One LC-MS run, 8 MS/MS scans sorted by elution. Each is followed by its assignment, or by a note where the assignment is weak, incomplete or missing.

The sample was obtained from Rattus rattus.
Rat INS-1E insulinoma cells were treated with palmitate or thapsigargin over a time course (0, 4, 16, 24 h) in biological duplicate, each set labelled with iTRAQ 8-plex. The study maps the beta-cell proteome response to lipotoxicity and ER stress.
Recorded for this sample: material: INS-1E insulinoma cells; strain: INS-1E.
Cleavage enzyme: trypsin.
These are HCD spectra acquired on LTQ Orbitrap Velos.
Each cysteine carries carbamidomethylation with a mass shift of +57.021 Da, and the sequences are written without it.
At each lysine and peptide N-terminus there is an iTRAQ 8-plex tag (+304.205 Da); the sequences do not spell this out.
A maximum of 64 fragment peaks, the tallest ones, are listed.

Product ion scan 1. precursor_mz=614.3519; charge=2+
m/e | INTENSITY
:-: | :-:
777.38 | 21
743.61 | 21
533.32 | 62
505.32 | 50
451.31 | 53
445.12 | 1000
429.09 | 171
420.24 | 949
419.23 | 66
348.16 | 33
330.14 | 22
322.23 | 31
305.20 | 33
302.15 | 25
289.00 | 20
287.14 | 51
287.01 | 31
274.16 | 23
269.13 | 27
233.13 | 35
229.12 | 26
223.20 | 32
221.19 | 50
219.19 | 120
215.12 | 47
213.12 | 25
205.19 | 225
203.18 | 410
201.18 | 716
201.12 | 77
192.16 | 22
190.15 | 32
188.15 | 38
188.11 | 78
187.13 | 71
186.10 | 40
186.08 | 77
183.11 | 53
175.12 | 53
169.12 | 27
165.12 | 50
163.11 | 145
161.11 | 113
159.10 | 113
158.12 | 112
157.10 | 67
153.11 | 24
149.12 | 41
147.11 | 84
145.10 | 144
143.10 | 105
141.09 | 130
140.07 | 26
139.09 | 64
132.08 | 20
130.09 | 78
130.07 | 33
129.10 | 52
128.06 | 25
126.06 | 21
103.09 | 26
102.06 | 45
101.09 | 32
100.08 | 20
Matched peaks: nothing assigned
Rank 1: no reliable match

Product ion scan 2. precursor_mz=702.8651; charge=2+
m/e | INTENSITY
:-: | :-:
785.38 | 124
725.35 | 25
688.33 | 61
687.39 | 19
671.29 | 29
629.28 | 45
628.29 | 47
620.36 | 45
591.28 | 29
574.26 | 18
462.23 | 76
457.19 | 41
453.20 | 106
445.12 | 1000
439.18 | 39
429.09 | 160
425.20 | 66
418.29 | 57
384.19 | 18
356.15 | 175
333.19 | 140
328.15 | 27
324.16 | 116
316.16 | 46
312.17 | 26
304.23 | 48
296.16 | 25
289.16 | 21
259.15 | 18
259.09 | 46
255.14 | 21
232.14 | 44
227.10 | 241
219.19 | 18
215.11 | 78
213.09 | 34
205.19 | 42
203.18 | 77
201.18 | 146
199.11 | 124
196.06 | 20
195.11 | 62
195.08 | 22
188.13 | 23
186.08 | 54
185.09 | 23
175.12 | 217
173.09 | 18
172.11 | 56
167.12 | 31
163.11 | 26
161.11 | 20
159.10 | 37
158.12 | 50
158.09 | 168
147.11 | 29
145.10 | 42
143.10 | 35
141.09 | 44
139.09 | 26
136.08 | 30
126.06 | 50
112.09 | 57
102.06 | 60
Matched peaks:
m/z 175.12: y1 +R
m/z 232.14: y2 +G
m/z 333.19: y3 +T
m/z 462.23: y4 +E
m/z 591.28: y5 +E
m/z 688.33: y6 +P
m/z 785.38: y7 +P
m/z 418.29: b1 +L
m/z 620.36: b3 +SD
m/z 158.09: y1-NH3
m/z 215.11: y2-NH3
m/z 316.16: y3-NH3
m/z 671.29: y6-NH3
m/z 324.16: internal PPE
m/z 356.15: internal PEE
m/z 439.18: internal DPPE
m/z 453.20: internal PPEE
m/z 457.19: internal PEET
m/z 102.06: E immonium
m/z 112.09: R-NH3 immonium
Rank 1: LSDPPEETGR - 0.99
Modified residues: only the fixed ones
Protein match: COX assembly mitochondrial protein (Cmc2, A0A8I6A307)

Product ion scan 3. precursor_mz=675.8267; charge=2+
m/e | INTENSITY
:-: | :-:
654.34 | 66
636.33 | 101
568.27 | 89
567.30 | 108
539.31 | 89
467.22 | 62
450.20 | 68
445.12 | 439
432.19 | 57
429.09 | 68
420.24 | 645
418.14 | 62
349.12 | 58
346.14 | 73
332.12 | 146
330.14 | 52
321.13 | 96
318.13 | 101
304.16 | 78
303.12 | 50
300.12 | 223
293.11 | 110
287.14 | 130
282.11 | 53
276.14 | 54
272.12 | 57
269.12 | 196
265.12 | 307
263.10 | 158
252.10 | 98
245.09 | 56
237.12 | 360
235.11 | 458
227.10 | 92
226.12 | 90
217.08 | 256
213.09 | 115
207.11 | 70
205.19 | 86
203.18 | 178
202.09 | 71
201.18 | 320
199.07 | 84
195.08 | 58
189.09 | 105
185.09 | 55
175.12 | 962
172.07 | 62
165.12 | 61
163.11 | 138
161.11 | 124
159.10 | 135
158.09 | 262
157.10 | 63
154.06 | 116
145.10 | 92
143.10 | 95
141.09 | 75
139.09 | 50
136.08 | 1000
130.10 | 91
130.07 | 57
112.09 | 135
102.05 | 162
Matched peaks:
m/z 175.12: y1 +R
m/z 304.16: y2 +E
m/z 467.22: y3 +Y
m/z 568.27: y4 +T
m/z 420.24: b1 +D
m/z 567.30: b2 +F
m/z 654.34: b3 +S
m/z 158.09: y1-NH3
m/z 287.14: y2-NH3
m/z 450.20: y3-NH3
m/z 636.33: b3-H2O
m/z 539.31: a2
m/z 300.12: internal SET-H2O
m/z 318.13: internal SET
m/z 102.05: E immonium
m/z 112.09: R-NH3 immonium
m/z 136.08: Y immonium
Rank 1: DFSETYER - 0.99
Modified residues: only the fixed ones
Protein match: Protein HEXIM1 (Hexim1, Q5M9G1)

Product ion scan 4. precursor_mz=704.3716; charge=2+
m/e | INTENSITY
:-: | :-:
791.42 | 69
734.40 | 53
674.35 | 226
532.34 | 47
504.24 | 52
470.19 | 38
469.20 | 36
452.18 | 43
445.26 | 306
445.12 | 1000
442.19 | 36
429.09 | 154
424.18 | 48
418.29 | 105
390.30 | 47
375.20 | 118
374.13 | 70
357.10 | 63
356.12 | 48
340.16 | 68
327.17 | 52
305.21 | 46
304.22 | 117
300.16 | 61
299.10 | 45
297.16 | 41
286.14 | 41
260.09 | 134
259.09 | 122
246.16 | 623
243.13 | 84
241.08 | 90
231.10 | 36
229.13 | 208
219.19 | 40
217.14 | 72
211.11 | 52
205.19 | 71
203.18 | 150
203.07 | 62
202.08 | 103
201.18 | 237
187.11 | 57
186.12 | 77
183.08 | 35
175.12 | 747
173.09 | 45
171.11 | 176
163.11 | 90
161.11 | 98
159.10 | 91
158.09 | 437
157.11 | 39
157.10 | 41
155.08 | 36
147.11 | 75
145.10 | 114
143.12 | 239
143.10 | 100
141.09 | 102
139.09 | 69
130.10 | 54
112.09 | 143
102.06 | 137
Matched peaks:
m/z 175.12: y1 +R
m/z 246.16: y2 +A
m/z 375.20: y3 +E
m/z 504.24: y4 +E
m/z 674.35: y6 +GL
m/z 418.29: b1 +L
m/z 532.34: b2 +N
m/z 734.40: b4 +SD
m/z 791.42: b5 +G
m/z 157.11: y1-H2O
m/z 158.09: y1-NH3
m/z 229.13: y2-NH3
m/z 300.16: y5-H2O^2+
m/z 390.30: a1
m/z 260.09: internal SDG
m/z 286.14: internal DGL
m/z 374.13: internal NSDG
m/z 102.06: E immonium
m/z 112.09: R-NH3 immonium
m/z 305.21: intact tag
Rank 1: LNSDGLEEAR - 0.99
Modified residues: only the fixed ones
Protein match: Phosphoglycerate mutase (Bpgm, Q7TP58)

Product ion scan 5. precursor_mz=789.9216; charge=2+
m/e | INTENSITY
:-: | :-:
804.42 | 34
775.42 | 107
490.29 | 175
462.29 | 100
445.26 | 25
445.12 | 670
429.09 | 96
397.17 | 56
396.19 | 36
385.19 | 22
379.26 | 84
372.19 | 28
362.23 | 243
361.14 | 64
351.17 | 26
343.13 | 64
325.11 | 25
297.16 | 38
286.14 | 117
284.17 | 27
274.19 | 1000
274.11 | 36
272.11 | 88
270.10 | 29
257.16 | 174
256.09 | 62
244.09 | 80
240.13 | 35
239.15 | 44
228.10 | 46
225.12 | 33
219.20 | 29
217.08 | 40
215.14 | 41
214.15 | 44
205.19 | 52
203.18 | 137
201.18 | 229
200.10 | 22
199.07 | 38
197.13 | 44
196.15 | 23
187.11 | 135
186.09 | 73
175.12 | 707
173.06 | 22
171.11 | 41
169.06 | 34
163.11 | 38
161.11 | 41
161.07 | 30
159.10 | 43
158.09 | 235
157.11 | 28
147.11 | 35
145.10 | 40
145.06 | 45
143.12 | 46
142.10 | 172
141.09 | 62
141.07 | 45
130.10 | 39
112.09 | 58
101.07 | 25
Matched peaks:
m/z 175.12: y1 +R
m/z 274.19: y2 +V
m/z 804.42: y8
m/z 362.23: b1 +G
m/z 490.29: b2 +Q
m/z 775.42: b5 +LGD
m/z 157.11: y1-H2O
m/z 158.09: y1-NH3
m/z 257.16: y2-NH3
m/z 372.19: y3-NH3
m/z 462.29: a2
m/z 143.12: internal LG-CO
m/z 145.06: internal SG
m/z 171.11: internal LG
m/z 173.06: internal GD
m/z 187.11: internal VS
m/z 199.07: internal TD-H2O
m/z 217.08: internal TD
m/z 244.09: internal GDA
m/z 256.09: internal GTD-H2O
m/z 274.11: internal GTD
m/z 286.14: internal LGD
m/z 361.14: internal SGTD
m/z 101.07: Q immonium
m/z 112.09: R-NH3 immonium
Rank 1: GQLGDAVSGTDVR - 0.90
Modified residues: only the fixed ones
Protein match: LIM and calponin homology domains 1 (Limch1, A0A8I5XVC5)

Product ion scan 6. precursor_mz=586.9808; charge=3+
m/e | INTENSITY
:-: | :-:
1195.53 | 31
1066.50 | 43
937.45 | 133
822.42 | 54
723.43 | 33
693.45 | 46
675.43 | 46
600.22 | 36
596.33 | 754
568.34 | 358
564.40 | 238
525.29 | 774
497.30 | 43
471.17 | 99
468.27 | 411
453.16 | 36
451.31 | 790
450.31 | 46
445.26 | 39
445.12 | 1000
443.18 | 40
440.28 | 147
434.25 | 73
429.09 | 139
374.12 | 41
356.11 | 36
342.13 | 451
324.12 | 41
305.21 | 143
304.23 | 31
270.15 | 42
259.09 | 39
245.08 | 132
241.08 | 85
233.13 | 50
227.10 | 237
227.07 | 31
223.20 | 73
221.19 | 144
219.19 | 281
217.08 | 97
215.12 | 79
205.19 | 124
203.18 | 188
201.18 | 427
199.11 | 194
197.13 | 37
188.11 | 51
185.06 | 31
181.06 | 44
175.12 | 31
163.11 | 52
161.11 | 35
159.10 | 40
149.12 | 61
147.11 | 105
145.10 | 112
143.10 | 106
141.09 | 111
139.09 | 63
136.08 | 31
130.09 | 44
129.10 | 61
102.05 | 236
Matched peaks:
m/z 451.31: y1 +K
m/z 564.40: y2 +L
m/z 468.27: b1 +Y
m/z 525.29: b2 +G
m/z 596.33: b3 +A
m/z 822.42: b5 +PE
m/z 937.45: b6 +D
m/z 1066.50: b7 +E
m/z 1195.53: b8 +E
m/z 675.43: y3-H2O
m/z 440.28: a1
m/z 497.30: a2
m/z 568.34: a3
m/z 199.11: internal PE-CO
m/z 217.08: internal ED-CO
m/z 227.07: internal ED-H2O
m/z 227.10: internal PE
m/z 241.08: internal EE-H2O
m/z 245.08: internal ED
m/z 259.09: internal EE
m/z 324.12: internal PED-H2O
m/z 342.13: internal PED
m/z 356.11: internal EDE-H2O
m/z 374.12: internal EDE
m/z 471.17: internal PEDE
m/z 600.22: internal PEDEE
m/z 102.05: E immonium
m/z 136.08: Y immonium
m/z 305.21: intact tag
Rank 1: YGAPEDEELK - 0.99
Modified residues: only the fixed ones

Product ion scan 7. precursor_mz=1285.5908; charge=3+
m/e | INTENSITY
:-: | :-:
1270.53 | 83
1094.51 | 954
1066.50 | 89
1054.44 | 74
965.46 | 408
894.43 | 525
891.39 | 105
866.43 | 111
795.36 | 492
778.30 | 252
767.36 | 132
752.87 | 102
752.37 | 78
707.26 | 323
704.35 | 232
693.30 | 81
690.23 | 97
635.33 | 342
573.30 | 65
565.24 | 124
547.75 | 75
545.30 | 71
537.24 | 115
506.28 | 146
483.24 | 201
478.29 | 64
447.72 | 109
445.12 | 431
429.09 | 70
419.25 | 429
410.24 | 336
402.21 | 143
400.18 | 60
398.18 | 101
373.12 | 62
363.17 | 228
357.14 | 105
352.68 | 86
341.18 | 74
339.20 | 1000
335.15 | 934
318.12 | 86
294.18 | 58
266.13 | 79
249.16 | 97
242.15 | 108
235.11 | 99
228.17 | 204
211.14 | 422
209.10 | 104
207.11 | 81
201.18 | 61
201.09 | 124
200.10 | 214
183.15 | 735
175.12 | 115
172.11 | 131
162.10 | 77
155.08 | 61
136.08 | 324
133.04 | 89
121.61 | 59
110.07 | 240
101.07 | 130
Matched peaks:
m/z 175.12: y1 +R
m/z 335.15: y2 +C
m/z 707.26: y5 +PCD
m/z 778.30: y6 +A
m/z 891.39: y7 +I
m/z 1054.44: y8 +Y
m/z 1270.53: y10 +SE
m/z 419.25: b1 +N
m/z 506.28: b2 +S
m/z 635.33: b3 +E
m/z 795.36: b4 +C
m/z 894.43: b5 +V
m/z 965.46: b6 +A
m/z 1094.51: b7 +E
m/z 318.12: y2-NH3
m/z 690.23: y5-NH3
m/z 478.29: a2
m/z 767.36: a4
m/z 866.43: a5
m/z 1066.50: a7
m/z 172.11: internal QA-CO
m/z 183.15: internal PI-CO
m/z 200.10: internal QA
m/z 201.09: internal AE
m/z 207.11: internal AY-CO
m/z 209.10: internal AH
m/z 211.14: internal PI
m/z 235.11: internal AY
m/z 242.15: internal IQ
m/z 266.13: internal HQ
m/z 339.20: internal PIQ
m/z 357.14: internal PSGD
m/z 363.17: internal QAY
m/z 373.12: internal PCD
m/z 410.24: internal PIQA
m/z 565.24: internal PSGDAH
m/z 573.30: internal PIQAY
m/z 101.07: Q immonium
m/z 110.07: H immonium
m/z 133.04: C(cam) immonium
m/z 136.08: Y immonium
Rank 1: NSECVAEPIQAYIIPSGDAHQSEYIAPCDCR - 0.90
Modified residues: only the fixed ones
Protein match: Xaa-Pro aminopeptidase 1 (Xpnpep1, O54975)

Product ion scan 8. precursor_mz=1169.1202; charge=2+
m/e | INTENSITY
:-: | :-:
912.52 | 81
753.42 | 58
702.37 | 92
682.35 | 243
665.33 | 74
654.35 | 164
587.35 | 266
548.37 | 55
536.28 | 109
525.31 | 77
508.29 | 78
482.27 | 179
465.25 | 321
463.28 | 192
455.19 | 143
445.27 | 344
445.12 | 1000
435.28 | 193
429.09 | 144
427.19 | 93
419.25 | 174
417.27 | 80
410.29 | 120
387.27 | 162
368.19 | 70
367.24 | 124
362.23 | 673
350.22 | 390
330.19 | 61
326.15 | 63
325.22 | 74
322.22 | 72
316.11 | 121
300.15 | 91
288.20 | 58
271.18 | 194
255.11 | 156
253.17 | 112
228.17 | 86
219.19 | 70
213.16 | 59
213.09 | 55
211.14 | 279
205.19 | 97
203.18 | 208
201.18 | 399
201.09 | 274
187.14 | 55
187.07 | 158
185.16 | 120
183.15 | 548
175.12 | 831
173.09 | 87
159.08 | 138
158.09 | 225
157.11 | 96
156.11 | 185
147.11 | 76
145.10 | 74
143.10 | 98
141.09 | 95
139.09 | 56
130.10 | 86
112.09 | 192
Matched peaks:
m/z 175.12: y1 +R
m/z 288.20: y2 +L
m/z 387.27: y3 +V
m/z 587.35: y5 +AE
m/z 702.37: y6 +D
m/z 362.23: b1 +G
m/z 463.28: b2 +T
m/z 157.11: y1-H2O
m/z 158.09: y1-NH3
m/z 271.18: y2-NH3
m/z 445.27: b2-H2O
m/z 435.28: a2
m/z 548.37: a3
m/z 300.15: internal AEV
m/z 316.11: internal DAE
m/z 367.24: internal PLR
m/z 482.27: internal DPLR
m/z 682.35: internal PLRDAE
m/z 112.09: R-NH3 immonium
Rank 1: GTITDASGFDPLRDAEVLR - 0.90
Modified residues: only the fixed ones
Protein match: Annexin (Anxa11, F7FLB7)